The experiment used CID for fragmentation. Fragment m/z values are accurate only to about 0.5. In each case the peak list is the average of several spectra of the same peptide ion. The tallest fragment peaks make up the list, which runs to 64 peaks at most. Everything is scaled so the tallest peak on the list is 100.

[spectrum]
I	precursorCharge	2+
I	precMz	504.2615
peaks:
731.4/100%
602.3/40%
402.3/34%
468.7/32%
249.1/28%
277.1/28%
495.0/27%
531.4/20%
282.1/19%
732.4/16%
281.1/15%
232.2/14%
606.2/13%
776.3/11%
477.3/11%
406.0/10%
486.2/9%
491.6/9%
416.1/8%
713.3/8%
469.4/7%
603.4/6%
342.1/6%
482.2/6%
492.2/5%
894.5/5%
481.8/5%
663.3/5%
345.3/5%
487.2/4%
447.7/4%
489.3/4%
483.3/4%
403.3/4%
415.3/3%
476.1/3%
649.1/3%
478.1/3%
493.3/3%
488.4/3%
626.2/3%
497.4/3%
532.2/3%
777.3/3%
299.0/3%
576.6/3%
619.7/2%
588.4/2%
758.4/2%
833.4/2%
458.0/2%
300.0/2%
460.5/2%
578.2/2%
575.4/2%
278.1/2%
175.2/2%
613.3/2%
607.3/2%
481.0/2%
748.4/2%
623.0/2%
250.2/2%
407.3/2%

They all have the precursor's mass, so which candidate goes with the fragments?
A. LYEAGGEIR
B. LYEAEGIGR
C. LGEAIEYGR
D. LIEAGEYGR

LYEAEGIGR, option B. Number of matched b and y ions: 10 for A, 16 for B, 8 for C and 7 for D.

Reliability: almost certain, 99%
Marked peaks:
- y1, 175.2
- y2, 232.2
- y3, 345.3
- y4, 402.3
- y5, 531.4
- y6, 602.3
- y7, 731.4
- y8, 894.5
- b2, 277.1
- b3, 406.0
- b4, 477.3
- b5, 606.2
- b6, 663.3
- b7, 776.3
- b8, 833.4
- y7-H2O, 713.3
- b5-H2O, 588.4
- b7-H2O, 758.4
- a2, 249.1
- y4 iso1, 403.3
- b4 iso1, 478.1
- y6 iso1, 603.4
- b5 iso1, 607.3
- y7 iso1, 732.4
- b7 iso1, 777.3